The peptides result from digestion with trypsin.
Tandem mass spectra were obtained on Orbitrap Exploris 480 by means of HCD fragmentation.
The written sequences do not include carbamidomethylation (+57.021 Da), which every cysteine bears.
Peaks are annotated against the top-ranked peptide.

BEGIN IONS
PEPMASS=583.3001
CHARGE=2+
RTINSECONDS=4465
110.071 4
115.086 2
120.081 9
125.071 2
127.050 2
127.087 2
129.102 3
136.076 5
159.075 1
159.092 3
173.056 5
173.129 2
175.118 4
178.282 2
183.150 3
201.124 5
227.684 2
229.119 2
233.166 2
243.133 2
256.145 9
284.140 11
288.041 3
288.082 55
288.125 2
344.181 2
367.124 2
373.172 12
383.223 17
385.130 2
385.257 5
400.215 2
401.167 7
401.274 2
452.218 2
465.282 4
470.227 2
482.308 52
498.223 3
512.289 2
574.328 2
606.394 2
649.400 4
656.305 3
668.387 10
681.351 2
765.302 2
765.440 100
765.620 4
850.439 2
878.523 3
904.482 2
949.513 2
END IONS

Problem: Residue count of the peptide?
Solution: 10 amino acid residues.

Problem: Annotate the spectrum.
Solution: 159.09 W immonium | 173.06 b2 | 175.12 y1 | 201.12 int. DL-CO | 229.12 int. DL | 256.15 int. PW-CO | 284.14 int. PW | 288.08 b3 | 373.17 a4 | 383.22 y6++ | 385.26 y3 | 401.17 b4 | 465.28 y4-NH3 | 470.23 a5 | 482.31 y4 | 498.22 b5 | 668.39 y5 | 765.44 y6 | 878.52 y7

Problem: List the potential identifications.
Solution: N[Deamidated]GDLPWPPLR
Confidence in the match: 0.99

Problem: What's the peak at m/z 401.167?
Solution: Peak at m/z 401.167, assigned b4: the first 4 residues (NGDL), charge 1+.

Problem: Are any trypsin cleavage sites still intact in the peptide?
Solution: Missed cleavages: none.

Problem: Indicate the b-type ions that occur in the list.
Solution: b2, b3, b4 and b5.